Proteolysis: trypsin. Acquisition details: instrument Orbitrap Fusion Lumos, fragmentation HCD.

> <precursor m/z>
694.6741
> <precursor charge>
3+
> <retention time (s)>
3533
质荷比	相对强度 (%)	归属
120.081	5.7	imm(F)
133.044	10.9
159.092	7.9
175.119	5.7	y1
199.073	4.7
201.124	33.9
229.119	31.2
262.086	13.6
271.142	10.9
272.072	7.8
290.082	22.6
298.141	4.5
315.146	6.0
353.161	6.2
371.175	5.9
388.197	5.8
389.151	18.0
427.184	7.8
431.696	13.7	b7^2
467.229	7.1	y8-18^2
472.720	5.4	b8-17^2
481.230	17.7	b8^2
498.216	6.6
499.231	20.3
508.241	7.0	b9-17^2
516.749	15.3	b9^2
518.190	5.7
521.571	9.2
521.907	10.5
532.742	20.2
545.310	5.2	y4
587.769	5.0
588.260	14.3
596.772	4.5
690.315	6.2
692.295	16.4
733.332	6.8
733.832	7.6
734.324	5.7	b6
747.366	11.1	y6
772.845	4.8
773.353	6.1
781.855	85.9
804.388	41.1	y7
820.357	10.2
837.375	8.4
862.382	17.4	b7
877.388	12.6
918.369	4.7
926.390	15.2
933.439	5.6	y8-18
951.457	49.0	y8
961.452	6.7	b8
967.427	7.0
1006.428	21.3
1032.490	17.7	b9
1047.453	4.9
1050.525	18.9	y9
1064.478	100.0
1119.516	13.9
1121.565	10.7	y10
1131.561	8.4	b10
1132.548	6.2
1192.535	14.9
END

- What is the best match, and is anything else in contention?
  QNRYDGQVAVFGSDLQER
Confidence in the match: 99%
Close rivals: none in contention
Likely also present: VEC[Carbamidomethyl]EPSWQPFQGHC[Carbamidomethyl]YR, charge 3, m/z 693.97; its peaks: 229.119 b2; 389.151 b3; 498.216 y3; 518.190 b4; 692.295 y5; 820.357 y6; 967.427 y7; 1064.478 y8; 1192.535 y9